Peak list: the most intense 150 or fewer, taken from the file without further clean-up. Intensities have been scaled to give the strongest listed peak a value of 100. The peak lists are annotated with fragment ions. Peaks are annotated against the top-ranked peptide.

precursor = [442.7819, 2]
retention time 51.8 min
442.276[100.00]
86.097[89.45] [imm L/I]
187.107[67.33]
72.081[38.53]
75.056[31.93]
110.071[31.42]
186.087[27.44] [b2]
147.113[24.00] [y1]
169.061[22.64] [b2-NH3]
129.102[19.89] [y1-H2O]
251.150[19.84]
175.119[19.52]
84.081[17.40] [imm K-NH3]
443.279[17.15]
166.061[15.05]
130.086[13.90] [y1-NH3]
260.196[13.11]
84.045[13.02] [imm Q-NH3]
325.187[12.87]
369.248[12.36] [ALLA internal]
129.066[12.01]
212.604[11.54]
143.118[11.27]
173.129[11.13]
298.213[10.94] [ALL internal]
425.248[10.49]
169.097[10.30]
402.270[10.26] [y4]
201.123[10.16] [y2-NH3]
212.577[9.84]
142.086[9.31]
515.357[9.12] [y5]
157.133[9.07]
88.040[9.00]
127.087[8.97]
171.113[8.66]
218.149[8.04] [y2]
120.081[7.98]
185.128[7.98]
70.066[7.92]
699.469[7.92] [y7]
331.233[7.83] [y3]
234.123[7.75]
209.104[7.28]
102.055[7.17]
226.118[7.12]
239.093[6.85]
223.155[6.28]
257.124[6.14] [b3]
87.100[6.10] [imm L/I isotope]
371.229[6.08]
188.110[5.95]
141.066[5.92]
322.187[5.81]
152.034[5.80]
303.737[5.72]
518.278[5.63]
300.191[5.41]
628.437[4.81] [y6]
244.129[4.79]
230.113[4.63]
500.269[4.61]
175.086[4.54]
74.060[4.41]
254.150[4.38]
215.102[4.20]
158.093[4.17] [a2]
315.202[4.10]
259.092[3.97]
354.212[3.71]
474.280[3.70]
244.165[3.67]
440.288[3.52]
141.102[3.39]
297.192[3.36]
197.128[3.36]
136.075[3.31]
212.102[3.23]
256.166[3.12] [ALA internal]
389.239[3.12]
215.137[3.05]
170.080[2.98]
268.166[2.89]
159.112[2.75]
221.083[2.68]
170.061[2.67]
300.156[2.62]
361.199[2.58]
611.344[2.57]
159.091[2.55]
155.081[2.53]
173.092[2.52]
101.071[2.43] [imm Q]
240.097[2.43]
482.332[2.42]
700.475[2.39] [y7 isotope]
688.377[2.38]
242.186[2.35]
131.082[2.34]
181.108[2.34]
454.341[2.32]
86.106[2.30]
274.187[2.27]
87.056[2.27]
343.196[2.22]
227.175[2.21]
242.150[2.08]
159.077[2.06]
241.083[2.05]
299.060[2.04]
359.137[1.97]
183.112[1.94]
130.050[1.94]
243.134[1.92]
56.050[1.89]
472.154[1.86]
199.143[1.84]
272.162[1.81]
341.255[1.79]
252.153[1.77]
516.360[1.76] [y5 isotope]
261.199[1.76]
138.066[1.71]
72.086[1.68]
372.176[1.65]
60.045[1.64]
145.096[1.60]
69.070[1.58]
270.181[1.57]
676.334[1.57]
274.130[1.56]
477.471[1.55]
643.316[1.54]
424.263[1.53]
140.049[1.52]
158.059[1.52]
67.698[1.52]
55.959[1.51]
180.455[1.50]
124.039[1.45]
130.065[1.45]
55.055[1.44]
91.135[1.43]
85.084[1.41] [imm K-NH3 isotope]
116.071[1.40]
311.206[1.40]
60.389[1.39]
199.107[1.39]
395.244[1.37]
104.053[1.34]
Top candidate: GQALLALAK
Probability correct: 0.99
Error: +0.2 ppm
Cleavages seen: 7 of 8
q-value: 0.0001
Precursor neutral mass: 883.549 Da
Order not fixed by the main ion series: G1-Q2

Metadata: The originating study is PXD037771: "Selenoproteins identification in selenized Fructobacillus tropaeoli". Source organism: Fructobacillus tropaeoli. Sample details: strain: CRL 2034; material: cell-free extract; medium: MRSf; time: 24 h growth; extract: size-exclusion chromatography selenium peak fraction, trypsin digest. Proteins were subjected to digestion with trypsin. Acquisition: HCD on Q Exactive HF.